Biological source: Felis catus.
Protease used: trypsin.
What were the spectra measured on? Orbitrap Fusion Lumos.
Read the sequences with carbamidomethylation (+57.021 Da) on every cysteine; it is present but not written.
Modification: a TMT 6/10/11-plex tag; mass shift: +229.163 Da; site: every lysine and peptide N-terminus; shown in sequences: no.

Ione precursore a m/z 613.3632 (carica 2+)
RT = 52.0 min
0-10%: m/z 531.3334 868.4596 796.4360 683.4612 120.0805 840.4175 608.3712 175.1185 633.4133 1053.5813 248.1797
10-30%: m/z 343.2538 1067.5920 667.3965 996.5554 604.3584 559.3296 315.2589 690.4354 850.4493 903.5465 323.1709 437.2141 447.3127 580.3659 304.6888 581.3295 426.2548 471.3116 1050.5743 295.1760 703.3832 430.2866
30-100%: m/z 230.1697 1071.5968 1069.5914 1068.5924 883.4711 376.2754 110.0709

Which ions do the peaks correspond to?
m/z 376.2754: y1 +K
m/z 580.3659: y3 +GF
m/z 667.3965: y4 +S
m/z 796.4360: y5 +E
m/z 883.4711: y6 +S
m/z 343.2538: b1 +L
m/z 430.2866: b2 +S
m/z 559.3296: b3 +E
m/z 703.3832: b5 +SG
m/z 850.4493: b6 +F
m/z 315.2589: a1
m/z 531.3334: a3
m/z 604.3584: precursor-H2O²⁺
m/z 120.0805: immonium F
m/z 230.1697: whole tag

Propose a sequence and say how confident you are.
LSESGFK
Assignment confidence: 99%